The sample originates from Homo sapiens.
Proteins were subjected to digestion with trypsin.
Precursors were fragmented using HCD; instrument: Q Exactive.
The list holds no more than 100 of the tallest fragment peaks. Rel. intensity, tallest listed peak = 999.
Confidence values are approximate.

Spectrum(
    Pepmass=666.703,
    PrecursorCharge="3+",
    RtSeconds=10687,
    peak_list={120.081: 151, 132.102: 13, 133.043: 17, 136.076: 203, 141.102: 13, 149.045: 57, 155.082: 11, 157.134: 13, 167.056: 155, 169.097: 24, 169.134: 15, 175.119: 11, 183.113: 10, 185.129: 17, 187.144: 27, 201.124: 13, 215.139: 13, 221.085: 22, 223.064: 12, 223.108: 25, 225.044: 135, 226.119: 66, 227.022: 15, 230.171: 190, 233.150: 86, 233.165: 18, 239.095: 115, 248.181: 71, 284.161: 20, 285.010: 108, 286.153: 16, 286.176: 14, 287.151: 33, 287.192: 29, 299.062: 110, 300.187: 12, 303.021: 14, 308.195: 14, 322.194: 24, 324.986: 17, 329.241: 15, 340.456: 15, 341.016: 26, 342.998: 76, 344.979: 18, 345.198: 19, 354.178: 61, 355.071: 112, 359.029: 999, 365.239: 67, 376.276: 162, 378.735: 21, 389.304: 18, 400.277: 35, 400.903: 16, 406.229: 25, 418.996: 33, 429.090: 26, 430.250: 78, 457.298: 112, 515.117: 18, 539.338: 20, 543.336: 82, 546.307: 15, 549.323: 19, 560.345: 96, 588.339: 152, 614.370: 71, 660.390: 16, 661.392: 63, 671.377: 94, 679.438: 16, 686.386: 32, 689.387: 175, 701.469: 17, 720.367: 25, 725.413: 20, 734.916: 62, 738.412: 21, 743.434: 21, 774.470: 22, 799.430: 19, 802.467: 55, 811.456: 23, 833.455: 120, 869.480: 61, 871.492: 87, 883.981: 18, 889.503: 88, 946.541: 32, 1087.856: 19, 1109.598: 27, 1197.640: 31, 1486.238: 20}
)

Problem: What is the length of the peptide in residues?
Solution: 16 residues long.

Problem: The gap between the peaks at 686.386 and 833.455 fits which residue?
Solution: Gap 147.069: phenylalanine (F), residue mass 147.068.

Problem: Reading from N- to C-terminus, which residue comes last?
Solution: Leucine or isoleucine [L/I].

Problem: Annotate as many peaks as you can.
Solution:
136.076,Imm-Y
230.171,intact tag
689.387,b5+
588.339,b4+
120.081,Imm-F
833.455,y7+
457.298,b3+
560.345,a4+
671.377,b5-H2O+
889.503,b7+
871.492,b7-H2O+
233.150,y2+
661.392,a5+
734.916,b11++
802.467,b6+
400.277,b2+
686.386,y6+
946.541,y8+
287.192,b1+
1109.598,y9+
799.430,b12++
546.307,internal LFRE
286.176,y3-H2O+
132.102,y1+
215.139,y2-H2O+

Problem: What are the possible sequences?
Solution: (+229.16)-GLGMTLSYLFREPATI
Confidence: 0.99
Lower-ranked matches: -

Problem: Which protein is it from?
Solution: NADH dehydrogenase [ubiquinone] iron-sulfur protein 8, mitochondrial (NDUFS8, O00217), residues 67 to 82.

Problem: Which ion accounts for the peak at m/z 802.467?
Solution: It is b6+ at m/z 802.467: the first 6 residues (GLGMTL), charge 1+.